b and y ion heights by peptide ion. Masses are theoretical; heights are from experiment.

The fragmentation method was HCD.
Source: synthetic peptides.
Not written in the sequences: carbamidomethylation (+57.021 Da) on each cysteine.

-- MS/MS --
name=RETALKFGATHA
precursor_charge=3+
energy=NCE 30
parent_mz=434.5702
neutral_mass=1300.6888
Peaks
227.114, 45 (y_2)
286.151, 2 (b_2)
302.148, 8 (y_6++)
328.162, 13 (y_3)
366.195, 9 (y_7++)
387.199, 6 (b_3)
399.199, 8 (y_4)
423.745, 18 (b_7++)
452.256, 3 (b_8++)
456.220, 49 (y_5)
458.236, 49 (b_4)
487.775, 1 (b_9++)
538.298, 7 (b_10++)
571.320, 100 (b_5)
603.289, 58 (y_6)
606.828, 2 (b_11++)
699.415, 24 (b_6)
731.383, 8 (y_7)

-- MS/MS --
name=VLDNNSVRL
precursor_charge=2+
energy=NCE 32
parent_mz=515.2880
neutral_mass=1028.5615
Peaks
132.102, 6 (y_1)
213.160, 11 (b_2)
288.203, 4 (y_2)
328.187, 2 (b_3)
387.271, 4 (y_3)
409.212, 2 (y_7++)
465.754, 5 (y_8++)
474.303, 7 (y_4)
556.273, 2 (b_5)
588.346, 10 (y_5)
702.389, 27 (y_6)
817.416, 100 (y_7)
930.500, 17 (y_8)

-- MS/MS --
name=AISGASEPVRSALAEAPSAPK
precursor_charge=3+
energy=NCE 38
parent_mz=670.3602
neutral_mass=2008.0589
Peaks
147.113, 20 (y_1)
185.128, 28 (b_2)
244.166, 100 (y_2)
272.160, 5 (b_3)
315.203, 13 (y_3)
329.182, 1 (b_4)
400.219, 1 (b_5)
402.235, 4 (y_4)
499.287, 28 (y_5)
528.278, 2 (b_11++)
563.796, 4 (b_12++)
570.325, 12 (y_6)
697.394, 16 (y_14++)
699.367, 5 (y_7)
761.915, 3 (y_15++)
770.404, 6 (y_8)
805.431, 8 (y_16++)
840.949, 3 (y_17++)
869.460, 6 (y_18++)
883.488, 3 (y_9)
912.976, 22 (y_19++)
954.525, 2 (y_10)
968.516, 2 (b_10)
1041.557, 3 (y_11)
1055.548, 6 (b_11)
1126.585, 6 (b_12)
1393.780, 1 (y_14)

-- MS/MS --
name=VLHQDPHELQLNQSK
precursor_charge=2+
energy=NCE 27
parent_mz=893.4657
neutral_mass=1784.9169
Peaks
234.145, 5 (y_2)
350.219, 32 (b_3)
362.203, 7 (y_3)
476.246, 14 (y_4)
478.277, 17 (b_4)
589.330, 10 (y_5)
593.304, 96 (b_5)
597.317, 2 (y_10++)
599.304, 1 (b_10++)
655.846, 1 (b_11++)
712.868, 2 (b_12++)
717.389, 11 (y_6)
718.860, 6 (y_12++)
776.897, 16 (b_13++)
787.390, 100 (y_13++)
820.413, 10 (b_14++)
827.416, 6 (b_7)
830.473, 11 (y_7)
843.932, 13 (y_14++)
956.458, 12 (b_8)
959.516, 7 (y_8)
1069.542, 9 (b_9)
1096.575, 5 (y_9)
1193.627, 93 (y_10)
1197.601, 11 (b_10)
1308.654, 20 (y_11)
1310.685, 7 (b_11)
1424.728, 4 (b_12)
1436.713, 8 (y_12)

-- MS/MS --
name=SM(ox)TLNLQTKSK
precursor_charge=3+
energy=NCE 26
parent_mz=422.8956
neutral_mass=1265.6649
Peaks
147.113, 4 (y_1)
232.147, 2 (y_4++)
234.145, 10 (y_2)
235.075, 29 (b_2)
296.177, 2 (y_5++)
336.122, 7 (b_3)
352.719, 8 (y_6++)
362.240, 5 (y_3)
409.740, 17 (y_7++)
449.206, 3 (b_4)
463.287, 35 (y_4)
466.282, 23 (y_8++)
516.806, 100 (y_9++)
560.787, 2 (b_10++)
563.249, 15 (b_5)
590.324, 11 (y_10++)
591.346, 24 (y_5)
676.333, 4 (b_6)
704.430, 11 (y_6)
818.473, 27 (y_7)
931.557, 2 (y_8)

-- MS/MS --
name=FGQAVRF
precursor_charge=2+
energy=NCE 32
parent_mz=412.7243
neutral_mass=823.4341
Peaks
166.086, 11 (y_1)
205.097, 12 (b_2)
322.187, 13 (y_2)
333.156, 4 (b_3)
421.256, 16 (y_3)
492.293, 44 (y_4)
620.352, 32 (y_5)
677.373, 100 (y_6)

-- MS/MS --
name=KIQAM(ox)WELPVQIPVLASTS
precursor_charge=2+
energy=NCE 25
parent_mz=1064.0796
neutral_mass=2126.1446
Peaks
207.098, 1 (y_2)
242.186, 3 (b_2)
294.130, 1 (y_3)
365.167, 1 (y_4)
370.245, 3 (b_3)
478.251, 16 (y_5)
557.292, 1 (b_9++)
588.317, 4 (b_5)
606.826, 3 (b_10++)
670.855, 16 (b_11++)
674.372, 100 (y_7)
727.397, 33 (b_12++)
774.397, 4 (b_6)
775.924, 9 (b_13++)
787.456, 12 (y_8)
825.458, 16 (b_14++)
882.000, 23 (b_15++)
903.439, 12 (b_7)
915.515, 7 (y_9)
917.518, 37 (b_16++)
961.034, 8 (b_17++)
1016.523, 52 (b_8)
1111.636, 28 (y_11)
1212.645, 11 (b_10)
1224.720, 5 (y_12)
1340.703, 8 (b_11)
1453.787, 33 (b_12)